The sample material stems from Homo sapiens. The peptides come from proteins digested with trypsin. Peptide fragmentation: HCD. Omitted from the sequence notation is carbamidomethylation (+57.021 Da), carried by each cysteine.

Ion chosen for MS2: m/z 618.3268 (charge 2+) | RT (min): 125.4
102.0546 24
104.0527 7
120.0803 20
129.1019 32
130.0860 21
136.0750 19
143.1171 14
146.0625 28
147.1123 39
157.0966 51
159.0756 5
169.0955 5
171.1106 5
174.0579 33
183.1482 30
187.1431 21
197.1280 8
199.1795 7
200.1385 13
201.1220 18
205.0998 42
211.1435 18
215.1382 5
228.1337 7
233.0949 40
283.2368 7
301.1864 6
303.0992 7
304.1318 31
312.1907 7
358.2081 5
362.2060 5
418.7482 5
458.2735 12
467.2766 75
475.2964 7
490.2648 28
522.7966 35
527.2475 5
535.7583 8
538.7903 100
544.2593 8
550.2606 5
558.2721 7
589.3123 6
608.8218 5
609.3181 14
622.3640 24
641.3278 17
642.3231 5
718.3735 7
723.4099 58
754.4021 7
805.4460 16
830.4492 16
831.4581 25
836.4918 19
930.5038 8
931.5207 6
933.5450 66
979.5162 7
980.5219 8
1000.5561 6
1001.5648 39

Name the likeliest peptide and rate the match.
(+42.01)-MEPITFTARK (99%)

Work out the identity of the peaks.
y1 = 147.1123; y4 = 475.2964; y5 = 622.3640; y6 = 723.4099; y6(2+) = 362.2060; y7 = 836.4918; y7(2+) = 418.7482; y8 = 933.5450; y8(2+) = 467.2766; b1 = 174.0579; b2 = 303.0992; y1-H2O = 129.1019; y1-NH3 = 130.0860; y4-NH3 = 458.2735; y9-H2O(2+) = 522.7966; a1 = 146.0625; prec-H2O(2+) = 609.3181; internal PIT = 312.1907; imm. E = 102.0546; imm. M = 104.0527; imm. F = 120.0803

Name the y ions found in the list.
y1, y4, y5, y6, y7 and y8.

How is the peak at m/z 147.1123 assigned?
The peak at m/z 147.1123 belongs to y1, i.e. the last residue (K), charge 1+.

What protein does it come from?
TBC1 domain family member 1 (TBC1D1, Q86TI0), residues 1 to 10.

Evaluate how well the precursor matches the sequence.
The error is +0.9 ppm, given a calculated m/z of 618.3263.